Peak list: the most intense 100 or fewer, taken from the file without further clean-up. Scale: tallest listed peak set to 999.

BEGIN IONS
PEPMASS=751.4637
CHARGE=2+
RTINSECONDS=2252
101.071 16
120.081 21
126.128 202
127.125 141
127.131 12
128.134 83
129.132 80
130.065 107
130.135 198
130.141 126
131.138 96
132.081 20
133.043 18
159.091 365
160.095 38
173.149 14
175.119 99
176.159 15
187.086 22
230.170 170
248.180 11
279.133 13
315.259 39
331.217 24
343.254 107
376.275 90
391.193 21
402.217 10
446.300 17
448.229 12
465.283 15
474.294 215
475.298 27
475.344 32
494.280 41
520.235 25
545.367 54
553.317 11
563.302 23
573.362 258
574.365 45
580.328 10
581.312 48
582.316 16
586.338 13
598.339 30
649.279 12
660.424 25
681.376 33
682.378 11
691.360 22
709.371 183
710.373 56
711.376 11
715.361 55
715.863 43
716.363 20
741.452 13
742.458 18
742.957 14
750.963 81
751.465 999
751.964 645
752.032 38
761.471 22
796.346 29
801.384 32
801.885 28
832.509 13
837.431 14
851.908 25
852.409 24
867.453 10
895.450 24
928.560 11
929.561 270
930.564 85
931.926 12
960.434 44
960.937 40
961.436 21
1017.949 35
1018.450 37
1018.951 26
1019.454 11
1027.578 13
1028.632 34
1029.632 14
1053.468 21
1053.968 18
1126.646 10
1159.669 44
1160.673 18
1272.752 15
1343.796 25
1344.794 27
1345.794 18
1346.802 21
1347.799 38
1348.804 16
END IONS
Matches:
1. [TMT6plex]-LMVPATGQVK[TMT6plex]: weak, 50%
2. [TMT6plex]-IMVPATGQVK[TMT6plex]: weak, 50%
Assignments under the best match: imm(Q) 101.07 | reporter ion 126.13 | reporter ion 127.13 | reporter ion 127.13 | reporter ion 128.13 | reporter ion 129.13 | reporter ion 130.14 | reporter ion 130.14 | reporter ion 131.14 | tag ion 230.17 | a1+ 315.26 | b1+ 343.25 | y1+ 376.28 | a2+ 446.30 | y7++ 465.28 | b2+ 474.29 | b2+ isotope 475.30 | y2+ 475.34 | a3+ 545.37 | b3+ 573.36 | b3+ isotope 574.37 | y4+ 660.42 | b5+ 741.45 | parent-H2O++ 742.46 | parent-H2O++ isotope 742.96 | parent++ 751.47 | parent++ isotope 751.96 | y5+ 761.47 | y6+ 832.51 | y7+ 929.56 | y7+ isotope 930.56 | b8+ 1027.58 | y8+ 1028.63 | y8+ isotope 1029.63 | b9+ 1126.65 | y9+ 1159.67 | y9+ isotope 1160.67
Apparently also in the isolation window: [TMT6plex]-TYSQWADGC[Carbamidomethyl]TGDK[TMT6plex]FEFEETDR (4+, m/z 750.85): y1+ 175.12 | y3+ 391.19 | b2+ 494.28 | y4+ 520.24 | b3+ 581.31 | y5+ 649.28 | b4+ 709.37 | y6+ 796.35 | b5+ 895.45

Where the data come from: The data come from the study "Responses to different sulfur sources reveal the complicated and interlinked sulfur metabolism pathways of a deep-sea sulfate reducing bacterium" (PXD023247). Sample: Oceanidesulfovibrio marinus. Proteins were subjected to digestion with trypsin. Instrument: Q Exactive Plus; fragmentation: HCD.